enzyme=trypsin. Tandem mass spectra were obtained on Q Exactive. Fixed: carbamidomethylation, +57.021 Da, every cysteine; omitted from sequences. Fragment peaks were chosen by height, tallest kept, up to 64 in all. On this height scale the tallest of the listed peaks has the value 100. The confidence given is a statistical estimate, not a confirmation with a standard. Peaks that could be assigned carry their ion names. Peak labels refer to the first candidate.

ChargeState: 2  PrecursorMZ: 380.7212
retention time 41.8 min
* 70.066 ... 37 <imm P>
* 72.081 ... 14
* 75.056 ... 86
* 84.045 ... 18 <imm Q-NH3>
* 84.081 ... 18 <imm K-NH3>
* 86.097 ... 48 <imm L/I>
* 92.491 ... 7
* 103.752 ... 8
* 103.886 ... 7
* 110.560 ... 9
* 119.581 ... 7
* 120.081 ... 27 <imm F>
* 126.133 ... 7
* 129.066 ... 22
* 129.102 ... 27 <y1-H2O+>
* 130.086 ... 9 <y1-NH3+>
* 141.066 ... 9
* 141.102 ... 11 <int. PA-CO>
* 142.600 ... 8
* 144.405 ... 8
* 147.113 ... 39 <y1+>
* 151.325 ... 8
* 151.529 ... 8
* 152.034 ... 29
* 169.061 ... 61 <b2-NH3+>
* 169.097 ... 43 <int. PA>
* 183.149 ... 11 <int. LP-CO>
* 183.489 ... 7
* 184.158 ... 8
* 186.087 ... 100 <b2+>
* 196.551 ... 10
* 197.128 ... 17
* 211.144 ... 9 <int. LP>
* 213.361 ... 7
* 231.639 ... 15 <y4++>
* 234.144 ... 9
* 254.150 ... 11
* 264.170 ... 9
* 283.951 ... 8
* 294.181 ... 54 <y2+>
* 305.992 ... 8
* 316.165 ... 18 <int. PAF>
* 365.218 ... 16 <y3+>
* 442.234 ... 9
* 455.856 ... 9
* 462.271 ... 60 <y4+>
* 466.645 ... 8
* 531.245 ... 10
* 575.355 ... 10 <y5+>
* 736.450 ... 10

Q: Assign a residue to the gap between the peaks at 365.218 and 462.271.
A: The gap equals 97.053 and corresponds to proline (P), which has a residue mass of 97.053.

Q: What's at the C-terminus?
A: K, lysine.

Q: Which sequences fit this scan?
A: GQLPAFK [very strong, 99%]

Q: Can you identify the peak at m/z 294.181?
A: The peak at m/z 294.181 is y2+: the last 2 residues (FK), charge 1+.

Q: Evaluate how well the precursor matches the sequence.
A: The deviation from the calculated m/z of 380.7212 is -0.1 ppm.

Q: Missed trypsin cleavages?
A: There are none.

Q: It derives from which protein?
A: Glutathione S-transferase rho (LOC115579343, A0A671U273), residues 126 to 132 (shared; other genes: 2).